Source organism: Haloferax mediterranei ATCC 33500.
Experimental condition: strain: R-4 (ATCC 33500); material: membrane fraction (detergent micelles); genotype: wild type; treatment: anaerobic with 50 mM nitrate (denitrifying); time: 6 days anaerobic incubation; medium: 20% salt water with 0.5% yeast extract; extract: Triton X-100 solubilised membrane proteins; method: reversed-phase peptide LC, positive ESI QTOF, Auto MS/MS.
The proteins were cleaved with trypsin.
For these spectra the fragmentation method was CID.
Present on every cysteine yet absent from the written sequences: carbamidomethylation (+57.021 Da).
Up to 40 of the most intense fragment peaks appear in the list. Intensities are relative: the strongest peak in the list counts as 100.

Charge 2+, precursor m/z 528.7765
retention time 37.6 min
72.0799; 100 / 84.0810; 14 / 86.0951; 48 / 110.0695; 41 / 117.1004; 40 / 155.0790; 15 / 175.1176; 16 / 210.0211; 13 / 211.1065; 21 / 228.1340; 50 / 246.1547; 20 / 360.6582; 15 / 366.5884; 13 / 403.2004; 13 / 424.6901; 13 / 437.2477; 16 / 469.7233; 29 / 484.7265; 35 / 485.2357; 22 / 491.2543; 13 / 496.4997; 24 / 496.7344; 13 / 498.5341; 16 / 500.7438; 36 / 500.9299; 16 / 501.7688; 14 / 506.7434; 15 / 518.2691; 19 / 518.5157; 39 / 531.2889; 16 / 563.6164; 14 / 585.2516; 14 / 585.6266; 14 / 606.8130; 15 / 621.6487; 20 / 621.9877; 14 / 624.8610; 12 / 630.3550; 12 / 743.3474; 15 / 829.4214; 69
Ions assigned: none
Suggested sequence: no reliable match
Observed mass: 1055.538 Da